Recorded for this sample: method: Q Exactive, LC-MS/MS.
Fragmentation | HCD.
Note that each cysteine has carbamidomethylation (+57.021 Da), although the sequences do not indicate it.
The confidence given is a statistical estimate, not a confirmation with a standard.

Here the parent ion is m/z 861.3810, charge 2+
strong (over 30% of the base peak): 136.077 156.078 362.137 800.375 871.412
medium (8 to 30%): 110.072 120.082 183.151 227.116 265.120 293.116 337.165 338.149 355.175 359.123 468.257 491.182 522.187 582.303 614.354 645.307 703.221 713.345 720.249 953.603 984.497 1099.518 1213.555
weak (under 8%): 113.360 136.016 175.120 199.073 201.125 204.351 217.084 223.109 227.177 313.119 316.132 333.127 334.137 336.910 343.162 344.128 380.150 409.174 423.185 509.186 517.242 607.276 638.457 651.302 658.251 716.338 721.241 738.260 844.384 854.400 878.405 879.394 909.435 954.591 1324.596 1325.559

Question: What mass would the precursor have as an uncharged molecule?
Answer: 1720.747 Da, where the mass equals 2 times (m/z − 1.00728).

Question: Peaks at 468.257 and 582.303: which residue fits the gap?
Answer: Subtraction gives 114.046, which matches the residue mass of asparagine (N) (114.043).

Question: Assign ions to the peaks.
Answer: {"156.08": "y1", "227.12": "y2", "355.18": "y3", "468.26": "y4", "582.30": "y5", "713.35": "y6", "800.38": "y7", "871.41": "y8", "984.50": "y9", "1099.52": "y10", "1213.56": "y11", "217.08": "b2", "380.15": "b3", "509.19": "b4", "738.26": "b6", "337.17": "y3-H2O", "338.15": "y3-NH3", "1324.60": "y12-H2O", "199.07": "b2-H2O", "362.14": "b3-H2O", "491.18": "b4-H2O", "720.25": "b6-H2O", "721.24": "b6-NH3", "265.12": "int YE-CO", "293.12": "int YE", "343.16": "int NDI", "359.12": "int END", "522.19": "int YEND", "110.07": "imm. H", "136.08": "imm. Y"}

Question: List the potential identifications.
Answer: ESYENDIASMNLQAH (99%)

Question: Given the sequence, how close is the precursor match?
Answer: m/z (calc) = 861.3754; error = +6.5 ppm.

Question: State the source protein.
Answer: Insulin-like growth factor 2 mRNA-binding protein 3 (IGF2BP3, O00425), residues 349 to 363.

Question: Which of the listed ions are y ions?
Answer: y1, y2, y3, y4, y5, y6, y7, y8, y9, y10 and y11.

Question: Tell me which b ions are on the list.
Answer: b2, b3, b4 and b6.